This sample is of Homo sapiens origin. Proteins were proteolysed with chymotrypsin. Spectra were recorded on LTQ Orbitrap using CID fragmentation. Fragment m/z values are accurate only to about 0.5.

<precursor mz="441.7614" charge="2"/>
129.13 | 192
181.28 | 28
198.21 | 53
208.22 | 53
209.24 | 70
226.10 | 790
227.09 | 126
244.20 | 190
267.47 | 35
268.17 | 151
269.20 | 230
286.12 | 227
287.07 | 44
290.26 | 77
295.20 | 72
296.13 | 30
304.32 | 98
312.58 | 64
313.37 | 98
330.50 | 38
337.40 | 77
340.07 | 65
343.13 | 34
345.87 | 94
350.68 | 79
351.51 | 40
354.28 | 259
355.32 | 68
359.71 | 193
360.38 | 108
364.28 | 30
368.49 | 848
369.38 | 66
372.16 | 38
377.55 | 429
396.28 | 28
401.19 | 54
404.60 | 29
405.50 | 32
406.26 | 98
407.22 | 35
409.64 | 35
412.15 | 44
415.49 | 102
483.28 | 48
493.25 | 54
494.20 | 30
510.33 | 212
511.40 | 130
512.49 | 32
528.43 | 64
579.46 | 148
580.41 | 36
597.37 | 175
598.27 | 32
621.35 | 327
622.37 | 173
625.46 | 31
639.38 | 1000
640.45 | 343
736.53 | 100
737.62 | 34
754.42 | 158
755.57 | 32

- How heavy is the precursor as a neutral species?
  881.508 Da, from (m/z − 1.00728) × 2.

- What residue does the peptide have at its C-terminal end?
  Lysine, i.e. K.

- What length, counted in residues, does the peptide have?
  A total of 7 residues.

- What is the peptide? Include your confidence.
  1) ERPQKPK, high, 99%

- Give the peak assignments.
  129.13 y1-H2O
226.10 y2-H2O
244.20 y2
268.17 b2-H2O
269.20 b2-NH3
286.12 b2
354.28 y3-H2O
377.55 y6²⁺
493.25 b4-H2O
597.37 y5
598.27 y5 isotope
621.35 b5-H2O
639.38 b5
640.45 b5 isotope
736.53 b6
737.62 b6 isotope

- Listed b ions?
  b2, b5 and b6.

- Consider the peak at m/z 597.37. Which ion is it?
  The annotation at m/z 597.37 is y5, which stands for the last 5 residues (PQKPK), charge 1+.